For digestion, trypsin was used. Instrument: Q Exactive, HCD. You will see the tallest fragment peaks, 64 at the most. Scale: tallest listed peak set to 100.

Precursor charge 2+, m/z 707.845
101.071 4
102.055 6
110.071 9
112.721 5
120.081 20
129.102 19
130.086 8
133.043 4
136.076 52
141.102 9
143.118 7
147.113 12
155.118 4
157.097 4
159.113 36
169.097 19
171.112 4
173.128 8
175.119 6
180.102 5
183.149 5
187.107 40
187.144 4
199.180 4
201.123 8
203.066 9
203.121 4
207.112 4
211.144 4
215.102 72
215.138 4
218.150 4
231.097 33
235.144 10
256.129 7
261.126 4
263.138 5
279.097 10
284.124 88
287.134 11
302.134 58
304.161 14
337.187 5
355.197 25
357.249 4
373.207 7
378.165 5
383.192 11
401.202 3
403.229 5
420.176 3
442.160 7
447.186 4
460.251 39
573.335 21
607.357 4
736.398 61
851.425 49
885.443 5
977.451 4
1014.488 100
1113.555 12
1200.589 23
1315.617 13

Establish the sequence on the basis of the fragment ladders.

The precursor ion at m/z 707.845 carries charge 2+, so its neutral mass is 1413.675 Da.

y ions: C-terminus first, starting mass water plus a proton (19.018):
y2 304.161: +285.143 = possibly E + R, or V + W (order not shown)
y3 403.229: +99.068 = V
y4 460.251: +57.022 = G
y5 573.335: +113.084 = L/I
y6 736.398: +163.063 = Y
y7 851.425: +115.027 = a mass that would fit D
y8 1014.488: +163.063 = Y
y9 1113.555: +99.067 = V
y10 1200.589: +87.034 = S
y11 1315.617: +115.028 = D
Mass difference, last y ion to MH+: 99.07 = V

b ladder, starting at 1.007 for a proton, read from the N-terminus:
b2 215.102: +214.095 = possibly D + V (order not shown)
b3 302.134: +87.032 = S
b4 401.202: +99.068 = V

The steps fix VDSVY{115.027}YLGV{285.143}, where a mass stands for residues that they leave open. I and L are not distinguished.

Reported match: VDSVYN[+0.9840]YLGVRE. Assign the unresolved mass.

115.027: N[+0.9840], 115.027 by calculation
285.143: RE, 285.144 by calculation
The whole peptide comes to 1413.678 Da, against 1413.675 measured.

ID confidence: very strong
Assignments: 304.161 y2 | 403.229 y3 | 460.251 y4 | 573.335 y5 | 736.398 y6 | 851.425 y7 | 1014.488 y8 | 1113.555 y9 | 1200.589 y10 | 1315.617 y11 | 215.102 b2 | 302.134 b3 | 401.202 b4 | 287.134 y2-NH3 | 284.124 b3-H2O | 383.192 b4-H2O | 187.107 a2 | 373.207 a4 | 129.102 internal-GV-CO | 143.118 internal-LG-CO | 157.097 internal-GV | 171.112 internal-LG | 203.066 internal-DS | 235.144 internal-VY-CO | 263.138 internal-VY | 279.097 internal-YN[+0.9840] | 378.165 internal-VYN[+0.9840] | 442.160 internal-YN[+0.9840]Y | 102.055 imm. E | 136.076 imm. Y